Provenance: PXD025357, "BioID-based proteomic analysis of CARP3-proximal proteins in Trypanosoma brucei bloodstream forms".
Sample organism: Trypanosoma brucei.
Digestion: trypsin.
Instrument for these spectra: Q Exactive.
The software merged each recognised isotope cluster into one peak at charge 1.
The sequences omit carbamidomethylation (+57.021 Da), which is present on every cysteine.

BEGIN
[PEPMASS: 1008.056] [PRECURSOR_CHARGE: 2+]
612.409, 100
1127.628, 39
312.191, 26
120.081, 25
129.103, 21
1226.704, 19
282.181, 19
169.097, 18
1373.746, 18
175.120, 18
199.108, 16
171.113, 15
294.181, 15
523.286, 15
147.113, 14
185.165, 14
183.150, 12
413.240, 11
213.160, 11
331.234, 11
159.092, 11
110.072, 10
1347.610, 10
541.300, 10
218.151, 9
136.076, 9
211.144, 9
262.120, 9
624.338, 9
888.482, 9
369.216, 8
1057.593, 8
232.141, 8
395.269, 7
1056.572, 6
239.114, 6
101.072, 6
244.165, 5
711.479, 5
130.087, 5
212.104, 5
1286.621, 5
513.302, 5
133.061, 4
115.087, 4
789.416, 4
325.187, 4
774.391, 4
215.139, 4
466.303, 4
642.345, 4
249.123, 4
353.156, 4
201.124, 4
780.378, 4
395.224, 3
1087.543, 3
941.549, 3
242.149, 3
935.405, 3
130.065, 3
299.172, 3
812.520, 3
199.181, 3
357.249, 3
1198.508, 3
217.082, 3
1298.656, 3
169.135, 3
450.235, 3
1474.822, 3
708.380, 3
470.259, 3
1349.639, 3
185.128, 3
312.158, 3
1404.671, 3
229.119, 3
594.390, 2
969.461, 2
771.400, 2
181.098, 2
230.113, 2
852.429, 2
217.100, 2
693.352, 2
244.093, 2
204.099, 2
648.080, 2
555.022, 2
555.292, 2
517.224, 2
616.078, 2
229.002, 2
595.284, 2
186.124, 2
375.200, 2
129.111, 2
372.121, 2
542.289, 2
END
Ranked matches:
1) TPLTGATFVADETVPALLAK 0.99
Modified residues: none; Protein: Pre-mRNA-processing factor 19 (30J2.70, Q585U7); Residues: 56-75; Organism: Trypanosoma brucei; Neutral mass: 2014.097 Da; Residues whose order the peaks leave open: T1-P2, A10-E12, P15-L17
Matched peaks:
y6	612.409
y11	1127.628
b3	312.191
Imm-F	120.081
y1-H2O	129.103
y12	1226.704
internal PAL	282.181
internal PA	169.097
b2	199.108
a2	171.113
b3-H2O	294.181
b6-H2O	523.286
y1	147.113
internal PL-CO	183.150
b4	413.240
y3	331.234
b6	541.300
y2	218.151
internal PL	211.144
b7-H2O	624.338
b9	888.482
internal PLTG	369.216
internal PALL	395.269
y7	711.479
y1-NH3	130.087
internal TGA-H2O	212.104
b13-H2O	1286.621
a6	513.302
b8	789.416
internal LT	215.139
internal PALLA	466.303
b7	642.345
internal TF	249.123
y2-NH3	201.124
b4-H2O	395.224
y8	812.520
y14	1474.822
b5	470.259
internal AL	185.128
b8-H2O	771.400
b2-H2O	181.098
internal TGA	230.113